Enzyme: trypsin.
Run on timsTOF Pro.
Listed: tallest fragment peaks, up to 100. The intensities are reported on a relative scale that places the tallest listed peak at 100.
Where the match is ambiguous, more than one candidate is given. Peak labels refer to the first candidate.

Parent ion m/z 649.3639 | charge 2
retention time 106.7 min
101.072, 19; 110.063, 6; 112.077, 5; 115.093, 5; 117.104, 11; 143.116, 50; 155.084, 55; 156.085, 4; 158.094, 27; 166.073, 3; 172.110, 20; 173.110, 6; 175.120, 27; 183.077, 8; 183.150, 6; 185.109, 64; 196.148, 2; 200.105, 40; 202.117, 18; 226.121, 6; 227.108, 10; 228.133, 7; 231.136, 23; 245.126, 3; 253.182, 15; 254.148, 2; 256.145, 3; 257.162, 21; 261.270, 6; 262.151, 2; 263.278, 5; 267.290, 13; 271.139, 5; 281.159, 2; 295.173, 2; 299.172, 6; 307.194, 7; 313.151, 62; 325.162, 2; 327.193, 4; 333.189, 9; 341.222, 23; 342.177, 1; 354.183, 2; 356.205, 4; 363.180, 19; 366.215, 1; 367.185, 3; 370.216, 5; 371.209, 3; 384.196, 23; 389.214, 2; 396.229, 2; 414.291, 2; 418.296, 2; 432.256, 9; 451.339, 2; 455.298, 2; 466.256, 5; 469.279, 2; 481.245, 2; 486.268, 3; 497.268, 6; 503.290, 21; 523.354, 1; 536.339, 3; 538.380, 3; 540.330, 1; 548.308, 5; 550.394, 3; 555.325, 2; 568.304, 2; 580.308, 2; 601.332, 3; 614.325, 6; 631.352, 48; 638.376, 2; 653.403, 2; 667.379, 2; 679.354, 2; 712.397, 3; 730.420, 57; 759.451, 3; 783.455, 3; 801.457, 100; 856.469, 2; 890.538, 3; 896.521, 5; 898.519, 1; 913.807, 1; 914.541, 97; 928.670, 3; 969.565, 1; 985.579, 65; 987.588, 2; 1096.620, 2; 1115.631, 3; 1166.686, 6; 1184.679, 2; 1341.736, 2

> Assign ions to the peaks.
y1+	175.120
y2+	262.151
y3+	333.189
y4+	432.256
y5+	503.290
y6+	631.352
y7+	730.420
y8+	801.457
y9+	914.541
y10+	985.579
y12+	1184.679
b3+	313.151
b5+	497.268
b6+	568.304
b7+	667.379
y1-NH3+	158.094
y2-NH3+	245.126
y5-NH3+	486.268
y6-NH3+	614.325
y8-H2O+	783.455
y11-NH3+	1096.620
a5+	469.279
internal-AQ-CO	172.110
internal-AQ	200.105
internal-VQ	228.133
internal-AQA	271.139
internal-AVQ	299.172
Q immonium	101.072

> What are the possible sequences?
(ac)-AAQALAVQAVASR
ID confidence: confident

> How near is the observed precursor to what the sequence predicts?
Using the theoretical m/z of 649.3648, one obtains an error of -1.3 ppm.